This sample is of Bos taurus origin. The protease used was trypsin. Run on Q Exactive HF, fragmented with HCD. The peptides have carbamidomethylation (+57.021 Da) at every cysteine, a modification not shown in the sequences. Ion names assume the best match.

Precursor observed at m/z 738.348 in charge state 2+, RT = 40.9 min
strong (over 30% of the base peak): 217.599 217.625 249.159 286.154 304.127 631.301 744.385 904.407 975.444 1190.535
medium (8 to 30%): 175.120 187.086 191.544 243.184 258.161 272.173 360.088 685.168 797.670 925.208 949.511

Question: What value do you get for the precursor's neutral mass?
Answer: Computed: 1474.681 Da. Method: (m/z − 1.00728) × 2.

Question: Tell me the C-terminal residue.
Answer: Arginine, symbol R.

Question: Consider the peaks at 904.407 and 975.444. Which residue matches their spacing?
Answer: The difference is 71.037, which corresponds to alanine (A), residue mass 71.037.

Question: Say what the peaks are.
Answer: 175.120: y1 +R | 272.173: y2 +P | 631.301: y6 | 744.385: y7 +L | 904.407: y8 +C | 975.444: y9 +A | 1190.535: y11 +SQ | 286.154: b2 +VW | 258.161: a2

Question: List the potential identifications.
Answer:
  VWSQACLGACAPR, probability 99%

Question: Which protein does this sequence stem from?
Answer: Xylulose kinase (XYLB, Q3SYZ6), residues 228 to 240.

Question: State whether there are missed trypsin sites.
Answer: Zero missed sites.

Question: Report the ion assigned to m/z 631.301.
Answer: The peak at m/z 631.301 is assigned to y6, which represents the last 6 residues (GACAPR), charge 1+.

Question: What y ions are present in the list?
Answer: y1, y2, y6, y7, y8, y9 and y11.